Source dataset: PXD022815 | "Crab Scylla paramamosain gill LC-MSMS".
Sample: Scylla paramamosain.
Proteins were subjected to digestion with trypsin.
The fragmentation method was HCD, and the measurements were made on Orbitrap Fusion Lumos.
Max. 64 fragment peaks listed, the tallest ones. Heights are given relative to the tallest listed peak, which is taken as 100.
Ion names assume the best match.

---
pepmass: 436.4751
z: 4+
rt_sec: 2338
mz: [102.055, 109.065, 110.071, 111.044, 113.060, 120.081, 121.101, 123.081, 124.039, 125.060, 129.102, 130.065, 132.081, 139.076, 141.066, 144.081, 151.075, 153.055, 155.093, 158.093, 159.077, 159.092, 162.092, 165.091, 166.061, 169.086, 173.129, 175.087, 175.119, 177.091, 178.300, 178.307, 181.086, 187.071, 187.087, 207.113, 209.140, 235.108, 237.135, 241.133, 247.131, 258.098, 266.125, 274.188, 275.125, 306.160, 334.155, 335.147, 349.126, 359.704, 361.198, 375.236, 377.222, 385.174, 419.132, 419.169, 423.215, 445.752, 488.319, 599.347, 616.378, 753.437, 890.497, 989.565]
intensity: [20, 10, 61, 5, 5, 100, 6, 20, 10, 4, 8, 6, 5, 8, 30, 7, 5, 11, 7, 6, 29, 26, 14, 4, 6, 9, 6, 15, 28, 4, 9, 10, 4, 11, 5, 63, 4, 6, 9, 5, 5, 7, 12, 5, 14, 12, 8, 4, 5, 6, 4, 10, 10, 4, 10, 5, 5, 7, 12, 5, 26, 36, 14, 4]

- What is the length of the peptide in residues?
  It has 14 residues.

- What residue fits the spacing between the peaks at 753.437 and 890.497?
  The separation is 137.060, consistent with histidine (H) at residue mass 137.059.

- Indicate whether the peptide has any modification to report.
  No modification to report.

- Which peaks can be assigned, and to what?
  y1 175.119; y2 274.188; y3 375.236; y4 488.319; y5 616.378; y6 753.437; y6(2+) 377.222; y7 890.497; y7(2+) 445.752; y8 989.565; b2 187.071; y1-NH3 158.093; y5-NH3 599.347; a2 159.077; int SF-CO 207.113; int VH-CO 209.140; int SF 235.108; int VH 237.135; int HH-CO 247.131; int HQ 266.125; int HH 275.125; int FW-CO 306.160; int FW 334.155; int WVH 423.215; immonium E 102.055; immonium H 110.071; immonium F 120.081; immonium W 159.092

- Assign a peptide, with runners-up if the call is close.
  GESFFWVHHQLTVR [0.99]

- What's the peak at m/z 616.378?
  The signal at m/z 616.378 is annotated y5: the last 5 residues (QLTVR), charge 1+.